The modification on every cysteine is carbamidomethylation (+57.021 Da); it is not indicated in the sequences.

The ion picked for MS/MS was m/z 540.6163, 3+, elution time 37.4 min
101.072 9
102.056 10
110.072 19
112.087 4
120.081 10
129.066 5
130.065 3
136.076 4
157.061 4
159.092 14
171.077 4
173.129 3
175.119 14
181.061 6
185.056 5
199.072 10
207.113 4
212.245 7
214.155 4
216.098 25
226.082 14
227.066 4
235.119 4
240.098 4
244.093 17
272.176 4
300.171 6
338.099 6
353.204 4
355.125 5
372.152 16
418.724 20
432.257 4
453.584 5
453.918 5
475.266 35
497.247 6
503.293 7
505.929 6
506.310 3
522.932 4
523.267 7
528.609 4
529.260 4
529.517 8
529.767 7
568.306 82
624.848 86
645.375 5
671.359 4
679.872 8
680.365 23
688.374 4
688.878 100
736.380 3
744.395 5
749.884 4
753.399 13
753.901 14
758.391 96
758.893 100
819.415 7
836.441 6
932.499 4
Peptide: NEQLWIMTTATRR
How sure: near certain
Mods: none
Elemental formula: C69H114N22O21S
Theoretical neutral mass: 1618.8250 Da
Mass error: +1.3 ppm
Backbone bonds with an ion: 8 of 12
Protein match: Zinc finger protein 226 (ZNF226, Q9NYT6)
Labelled peaks: y11^2+ 688.878 | y10^2+ 624.848 | y9^2+ 568.306 | y8^2+ 475.266 | a2 216.098 | y11-NH3^2+ 680.365 | y7^2+ 418.724 | b2 244.093 | b3 372.152 | b2-H2O 226.082 | y1 175.119 | y12^2+ isotope 753.901 | Imm-W 159.092 | y12^2+ 753.399 | Imm-E 102.056 | Imm-Q 101.072 | y11-H2O^2+ 679.872 | y7-NH3 819.415 | y7 836.441 | internal LW 300.171 | y12-H2O^2+ 744.395 | b3-NH3 355.125 | y8-NH3 932.499 | y6-NH3 688.374 | Imm-R-NH3 112.087 | y6^2+ 353.204 | internal LW-CO 272.176 | b2-NH3 227.066

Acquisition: Species of origin: Homo sapiens. The sample: strain: U2OS; material: cells; method: Q Exactive HF; fraction: F6. Proteins were proteolysed with trypsin. Tandem mass spectra were obtained by HCD.